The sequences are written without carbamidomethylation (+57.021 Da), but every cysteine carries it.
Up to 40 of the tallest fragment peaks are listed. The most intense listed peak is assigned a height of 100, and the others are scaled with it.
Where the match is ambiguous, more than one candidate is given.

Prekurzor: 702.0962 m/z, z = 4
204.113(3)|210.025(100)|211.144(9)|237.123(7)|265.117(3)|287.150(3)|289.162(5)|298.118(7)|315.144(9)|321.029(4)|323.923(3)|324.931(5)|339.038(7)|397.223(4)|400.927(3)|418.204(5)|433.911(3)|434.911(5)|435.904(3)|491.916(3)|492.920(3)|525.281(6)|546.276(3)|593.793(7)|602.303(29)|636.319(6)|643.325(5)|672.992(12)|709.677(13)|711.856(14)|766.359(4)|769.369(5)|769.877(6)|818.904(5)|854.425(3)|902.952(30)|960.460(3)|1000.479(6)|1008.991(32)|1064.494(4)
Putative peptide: YTPIWQPDPAVDHVAPLRESDENR
Match confidence: very strong
Calculated monoisotopic mass: 2804.3518 Da; Share of listed intensity explained: 56%; Cleavages seen: 12 of 23; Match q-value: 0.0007; Cleavage: one end was not made by the enzyme
Assignments:
204.113(3) (?)|210.025(100) (?)|211.144(9) (internal PI)|237.123(7) (a2)|265.117(3) (b2)|287.150(3) (internal WQ-CO)|289.162(5) (y2)|298.118(7) (?)|315.144(9) (internal WQ)|321.029(4) (?)|323.923(3) (?)|324.931(5) (?)|339.038(7) (?)|397.223(4) (internal PIW)|400.927(3) (?)|418.204(5) (y3)|433.911(3) (?)|434.911(5) (?)|435.904(3) (?)|491.916(3) (?)|492.920(3) (?)|525.281(6) (internal PIWQ)|546.276(3) (y14+++)|593.793(7) (y10++)|602.303(29) (y16+++)|636.319(6) (?)|643.325(5) (y11++)|672.992(12) (y18+++)|709.677(13) (?)|711.856(14) (y12++)|766.359(4) (?)|769.369(5) (y13++)|769.877(6) (y13++ 13C)|818.904(5) (y14++)|854.425(3) (y15++)|902.952(30) (y16++)|960.460(3) (y17++)|1000.479(6) (y8-H2O)|1008.991(32) (y18++)|1064.494(4) (y19-NH3++)

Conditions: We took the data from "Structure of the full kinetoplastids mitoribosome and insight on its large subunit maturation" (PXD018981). Organisms in this study: Leishmania tarentolae and Trypanosoma cruzi cruzi. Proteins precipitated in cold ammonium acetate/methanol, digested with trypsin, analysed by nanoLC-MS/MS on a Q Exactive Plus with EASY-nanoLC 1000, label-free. Peptides were produced with trypsin as the protease.